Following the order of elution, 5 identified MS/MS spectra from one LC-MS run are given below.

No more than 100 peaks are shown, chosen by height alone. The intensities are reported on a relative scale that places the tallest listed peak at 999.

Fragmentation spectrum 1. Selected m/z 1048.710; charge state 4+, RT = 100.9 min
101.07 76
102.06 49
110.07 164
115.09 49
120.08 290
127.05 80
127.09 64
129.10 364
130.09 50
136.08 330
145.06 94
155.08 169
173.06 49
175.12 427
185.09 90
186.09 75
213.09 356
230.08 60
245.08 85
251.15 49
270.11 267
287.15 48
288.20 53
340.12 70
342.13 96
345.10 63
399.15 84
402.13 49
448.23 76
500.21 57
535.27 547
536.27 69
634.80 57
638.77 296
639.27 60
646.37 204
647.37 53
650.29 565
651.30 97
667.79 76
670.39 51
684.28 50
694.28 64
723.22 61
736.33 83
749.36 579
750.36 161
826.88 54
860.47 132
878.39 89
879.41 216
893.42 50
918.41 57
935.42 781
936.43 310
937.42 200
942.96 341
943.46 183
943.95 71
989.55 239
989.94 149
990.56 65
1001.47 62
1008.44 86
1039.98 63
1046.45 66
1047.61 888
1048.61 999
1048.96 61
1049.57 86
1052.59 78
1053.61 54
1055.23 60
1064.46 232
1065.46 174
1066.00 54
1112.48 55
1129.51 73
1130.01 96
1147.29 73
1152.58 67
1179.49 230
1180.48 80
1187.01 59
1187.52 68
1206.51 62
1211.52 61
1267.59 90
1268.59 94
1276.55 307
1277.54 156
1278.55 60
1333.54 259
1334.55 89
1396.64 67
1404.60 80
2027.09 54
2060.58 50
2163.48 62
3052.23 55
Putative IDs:
1. FRKVDVDEYDENKFVDEEDGGDGQAGPDEGEVDSC(cam)LR as its M+1 isotope - 0.90
Explained intensity: 61% | Protein: Actin-related protein 2/3 complex subunit 5 (ARPC5, O15511) | Location: 11-47
Interpreted peaks:
  101.07 Q immonium
  102.06 E immonium
  120.08 F immonium
  127.09 internal GP-CO
  136.08 Y immonium
  145.06 internal DG-CO
  155.08 internal GP
  173.06 internal DG
  175.12 y1
  185.09 internal PD-CO
  186.09 internal GQ
  213.09 internal PD
  230.08 internal DGG
  245.08 internal DE
  270.11 internal GPD
  287.15 b2-NH3
  288.20 y2
  342.13 internal PDE
  345.10 internal DGGD
  399.15 internal GPDE
  448.23 y3
  535.27 y4
  536.27 y4+i
  638.77 y11^2
  639.27 y11^2+i
  646.37 b5
  647.37 b5+i
  650.29 y5
  651.30 y5+i
  749.36 y6
  750.36 y6+i
  860.47 b7
  878.39 y7
  893.42 b14^2
  918.41 y8-NH3
  935.42 y8
  936.43 y8+i
  942.96 b15^2
  943.46 b15^2+i
  1046.45 y9-H2O
  1064.46 y9
  1065.46 y9+i
  1129.51 b18^2
  1130.01 b18^2+i
  1152.58 b9
  1179.49 y10
  1187.01 b19^2
  1187.52 b19^2+i
  1267.59 b10
  1268.59 b10+i
  1276.55 y11
  1396.64 b11
  1404.60 y13

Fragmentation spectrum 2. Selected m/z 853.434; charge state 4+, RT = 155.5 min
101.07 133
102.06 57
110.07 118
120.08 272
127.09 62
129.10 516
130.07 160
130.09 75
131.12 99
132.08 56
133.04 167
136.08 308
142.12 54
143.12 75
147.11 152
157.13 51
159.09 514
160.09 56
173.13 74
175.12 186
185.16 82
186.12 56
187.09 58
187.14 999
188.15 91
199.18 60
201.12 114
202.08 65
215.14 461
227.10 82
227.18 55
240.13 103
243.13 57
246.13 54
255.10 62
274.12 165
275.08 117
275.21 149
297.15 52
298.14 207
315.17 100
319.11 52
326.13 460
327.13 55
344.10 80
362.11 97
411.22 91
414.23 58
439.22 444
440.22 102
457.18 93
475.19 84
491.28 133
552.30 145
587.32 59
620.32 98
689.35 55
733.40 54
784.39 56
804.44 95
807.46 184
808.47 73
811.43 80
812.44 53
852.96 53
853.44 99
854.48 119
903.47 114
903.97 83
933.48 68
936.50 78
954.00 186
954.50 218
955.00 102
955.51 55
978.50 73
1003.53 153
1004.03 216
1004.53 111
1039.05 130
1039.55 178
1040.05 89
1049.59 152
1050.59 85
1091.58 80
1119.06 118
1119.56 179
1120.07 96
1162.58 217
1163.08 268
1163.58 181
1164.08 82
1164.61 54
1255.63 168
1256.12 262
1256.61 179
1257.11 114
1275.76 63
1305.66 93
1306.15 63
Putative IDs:
1. TILC(cam)NSLVWSC(cam)AVTGRPGLTYQEALESEKK - 0.99
Explained intensity: 56% | Protein: Bromodomain adjacent to zinc finger domain protein 1A (BAZ1A, Q9NRL2) | Location: 44-73
Interpreted peaks:
  101.07 Q immonium
  102.06 E immonium
  129.10 y1-H2O
  130.09 y1-NH3
  133.04 C(cam) immonium
  136.08 Y immonium
  147.11 y1
  159.09 W immonium
  160.09 W immonium+i
  187.14 a2
  188.15 a2+i
  215.14 b2
  275.21 y2
  297.15 internal NSL-H2O
  315.17 internal NSL
  319.11 internal SC(cam)A
  344.10 internal C(cam)NS-H2O
  362.11 internal C(cam)NS
  414.23 internal NSLV
  475.19 internal LC(cam)NS
  491.28 y4
  620.32 y5
  733.40 y6
  784.39 b7-H2O
  804.44 y7
  903.47 y16^2
  903.97 y16^2+i
  933.48 y8
  954.00 y17^2
  954.50 y17^2+i
  955.00 y17^2+2i
  955.51 y17^2+3i
  1003.53 y18^2
  1004.03 y18^2+i
  1004.53 y18^2+2i
  1039.05 y19^2
  1039.55 y19^2+i
  1040.05 y19^2+2i
  1119.06 y20^2
  1119.56 y20^2+i
  1120.07 y20^2+2i
  1162.58 y21^2
  1163.08 y21^2+i
  1163.58 y21^2+2i
  1164.08 y21^2+3i
  1255.63 y22^2

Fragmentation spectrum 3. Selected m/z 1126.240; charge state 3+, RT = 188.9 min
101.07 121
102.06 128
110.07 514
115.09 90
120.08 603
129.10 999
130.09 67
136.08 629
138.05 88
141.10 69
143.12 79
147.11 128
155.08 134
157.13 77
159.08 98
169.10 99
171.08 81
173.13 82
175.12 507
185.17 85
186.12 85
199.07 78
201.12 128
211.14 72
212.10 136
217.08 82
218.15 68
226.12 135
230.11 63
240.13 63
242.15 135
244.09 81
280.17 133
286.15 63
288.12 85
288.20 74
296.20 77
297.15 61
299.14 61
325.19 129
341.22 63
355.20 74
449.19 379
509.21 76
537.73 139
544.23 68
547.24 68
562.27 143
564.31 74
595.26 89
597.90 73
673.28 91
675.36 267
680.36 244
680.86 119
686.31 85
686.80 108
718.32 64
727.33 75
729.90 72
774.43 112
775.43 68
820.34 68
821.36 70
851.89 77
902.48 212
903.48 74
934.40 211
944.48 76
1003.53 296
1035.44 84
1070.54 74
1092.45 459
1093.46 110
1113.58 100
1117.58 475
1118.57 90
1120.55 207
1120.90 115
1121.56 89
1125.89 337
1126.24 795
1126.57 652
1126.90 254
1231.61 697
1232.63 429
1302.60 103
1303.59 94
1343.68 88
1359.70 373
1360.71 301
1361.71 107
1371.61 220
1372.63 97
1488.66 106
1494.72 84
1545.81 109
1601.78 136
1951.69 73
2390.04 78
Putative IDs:
1. REEEEFNTGPLSVLTQSVKNNTQVLINC(cam)R as its M+1 isotope - 0.90
Explained intensity: 52% | Protein: Small nuclear ribonucleoprotein Sm D2 (SNRPD2, P62316) | Location: 19-47
Interpreted peaks:
  101.07 Q immonium
  102.06 E immonium
  120.08 F immonium
  155.08 internal GP
  159.08 internal TG
  173.13 internal LS-CO
  175.12 y1
  201.12 internal LS
  211.14 internal PL
  212.10 internal TQ-H2O
  230.11 internal TQ
  286.15 b2
  341.22 internal QVL
  449.19 y3
  509.21 b8-H2O^2
  537.73 b9-H2O^2
  544.23 b4
  562.27 y4
  595.26 b10^2
  673.28 b5
  675.36 y5
  680.36 y11^2
  680.86 y11^2+i
  686.31 b12-H2O^2
  686.80 b12-NH3^2
  729.90 y12^2
  774.43 y6
  775.43 y6+i
  820.34 b6
  902.48 y7
  903.48 y7+i
  934.40 b7
  1003.53 y8
  1035.44 b8
  1092.45 b9
  1093.46 b9+i
  1117.58 y9
  1118.57 y9+i
  1125.89 parent^3
  1231.61 y10
  1302.60 b11
  1303.59 b11+i
  1343.68 y24-NH3^2
  1359.70 y11
  1360.71 y11+i
  1361.71 y11+2i
  1371.61 b12-H2O
  1545.81 y13
  1601.78 b14

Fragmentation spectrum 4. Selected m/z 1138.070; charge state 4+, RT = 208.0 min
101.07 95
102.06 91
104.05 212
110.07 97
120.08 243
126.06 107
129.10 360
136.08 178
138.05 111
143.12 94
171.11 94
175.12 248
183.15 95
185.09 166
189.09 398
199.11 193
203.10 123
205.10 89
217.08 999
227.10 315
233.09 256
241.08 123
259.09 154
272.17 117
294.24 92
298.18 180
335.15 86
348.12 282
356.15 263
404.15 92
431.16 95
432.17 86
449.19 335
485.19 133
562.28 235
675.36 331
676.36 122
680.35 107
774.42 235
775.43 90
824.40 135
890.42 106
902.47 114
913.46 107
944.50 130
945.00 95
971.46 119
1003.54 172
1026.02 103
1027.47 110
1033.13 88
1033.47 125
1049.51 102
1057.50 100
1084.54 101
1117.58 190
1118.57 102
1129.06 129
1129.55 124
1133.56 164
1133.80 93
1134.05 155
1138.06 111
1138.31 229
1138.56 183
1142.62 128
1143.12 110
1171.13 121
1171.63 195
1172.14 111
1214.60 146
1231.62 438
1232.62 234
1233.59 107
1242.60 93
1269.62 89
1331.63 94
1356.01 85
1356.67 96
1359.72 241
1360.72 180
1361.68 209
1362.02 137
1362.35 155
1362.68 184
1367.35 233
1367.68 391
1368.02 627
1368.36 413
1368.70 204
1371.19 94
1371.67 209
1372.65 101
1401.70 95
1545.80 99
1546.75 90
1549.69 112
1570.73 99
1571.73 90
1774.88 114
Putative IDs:
1. SEMTPEELQKREEEEFNTGPLSVLTQSVKNNTQVLINC(cam)R as its M+1 isotope - 0.90
Explained intensity: 63% | Protein: Small nuclear ribonucleoprotein Sm D2 (SNRPD2, P62316) | Location: 9-47
Interpreted peaks:
  101.07 Q immonium
  102.06 E immonium
  104.05 M immonium
  120.08 F immonium
  171.11 internal TP-CO
  175.12 y1
  189.09 a2
  199.11 internal TP
  205.10 internal MT-CO
  217.08 b2
  227.10 internal PE
  233.09 internal MT
  241.08 internal EE-H2O
  259.09 internal EE
  298.18 internal PLS
  335.15 y2
  348.12 b3
  356.15 internal PEE
  431.16 b4-H2O
  449.19 y3
  562.28 y4
  675.36 y5
  676.36 y5+i
  680.35 y11^2
  774.42 y6
  775.43 y6+i
  902.47 y7
  944.50 y16^2
  945.00 y16^2+i
  1003.54 y8
  1117.58 y9
  1118.57 y9+i
  1133.56 parent-NH3^4
  1133.80 parent-NH3^4+i
  1134.05 parent-NH3^4+2i
  1142.62 y20^2
  1143.12 y20^2+i
  1171.13 y21^2
  1171.63 y21^2+i
  1172.14 y21^2+2i
  1214.60 y10-NH3
  1231.62 y10
  1232.62 y10+i
  1359.72 y11
  1360.72 y11+i
  1367.35 b36^3
  1367.68 b36^3+i
  1368.02 b36^3+2i
  1368.36 b36^3+3i
  1545.80 y13

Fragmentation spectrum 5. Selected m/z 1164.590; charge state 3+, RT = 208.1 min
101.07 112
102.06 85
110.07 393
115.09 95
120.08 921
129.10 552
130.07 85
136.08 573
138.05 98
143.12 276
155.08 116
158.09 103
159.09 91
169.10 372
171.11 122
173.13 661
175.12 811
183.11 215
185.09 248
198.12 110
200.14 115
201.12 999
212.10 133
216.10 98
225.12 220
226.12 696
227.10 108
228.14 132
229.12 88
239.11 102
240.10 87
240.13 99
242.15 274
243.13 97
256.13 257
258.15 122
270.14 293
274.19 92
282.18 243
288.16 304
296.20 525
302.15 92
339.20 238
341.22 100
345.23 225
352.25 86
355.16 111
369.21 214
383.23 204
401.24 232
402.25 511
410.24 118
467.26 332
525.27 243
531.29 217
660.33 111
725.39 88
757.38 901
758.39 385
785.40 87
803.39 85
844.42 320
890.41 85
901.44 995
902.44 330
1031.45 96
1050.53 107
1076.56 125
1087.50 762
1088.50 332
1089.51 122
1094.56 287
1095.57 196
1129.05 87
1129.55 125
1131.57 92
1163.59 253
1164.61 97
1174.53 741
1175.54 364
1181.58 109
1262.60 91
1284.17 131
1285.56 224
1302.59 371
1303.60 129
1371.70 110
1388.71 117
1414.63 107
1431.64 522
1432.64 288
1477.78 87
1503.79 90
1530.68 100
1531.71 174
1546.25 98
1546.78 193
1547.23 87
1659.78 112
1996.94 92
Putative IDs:
1. LSLSPALQDALHTFPQLQVEQSGEGSPEEGAVR as its M+1 isotope - 0.85
Explained intensity: 76% | Protein: Proline-rich protein 12 (PRR12, Q9ULL5) | Location: 1900-1932
Interpreted peaks:
  101.07 Q immonium
  102.06 E immonium
  110.07 H immonium
  120.08 F immonium
  143.12 internal AV-CO
  158.09 y1-NH3
  169.10 internal PA
  171.11 internal AV
  173.13 a2
  175.12 y1
  183.11 b2-H2O
  185.09 internal SP
  198.12 internal PQ-CO
  200.14 internal QV-CO
  201.12 b2
  216.10 internal QS
  226.12 internal PQ
  227.10 internal PE
  228.14 internal QV
  229.12 internal VE
  239.11 internal HT
  242.15 internal LQ
  256.13 internal SPA
  270.14 internal SLS-H2O
  274.19 y2
  282.18 internal PAL
  288.16 internal SLS
  296.20 b3-H2O
  339.20 internal PQL
  341.22 internal LQV
  345.23 y3
  369.21 internal LSPA
  383.23 b4-H2O
  401.24 b4
  402.25 y4
  410.24 internal PALQ
  467.26 internal PQLQ
  525.27 internal PALQD
  531.29 y5
  660.33 y6
  757.38 y7
  758.39 y7+i
  844.42 y8
  901.44 y9
  902.44 y9+i
  1087.50 y11
  1088.50 y11+i
  1089.51 y11+2i
  1174.53 y12
  1175.54 y12+i
  1285.56 y13-NH3
  1302.59 y13
  1303.60 y13+i
  1431.64 y14
  1432.64 y14+i
  1477.78 b14-NH3
  1996.94 y19

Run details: The sample originates from Homo sapiens. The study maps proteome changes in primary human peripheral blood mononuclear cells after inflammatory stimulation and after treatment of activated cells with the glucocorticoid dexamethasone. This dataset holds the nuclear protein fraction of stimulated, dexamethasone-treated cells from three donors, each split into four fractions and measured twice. Sample details: material: peripheral blood mononuclear cells; treatment: inflammatory stimulation plus dexamethasone; extract: nuclear proteins; method: Q Exactive LC-MS/MS. Digest: trypsin. Precursor fragmentation: HCD.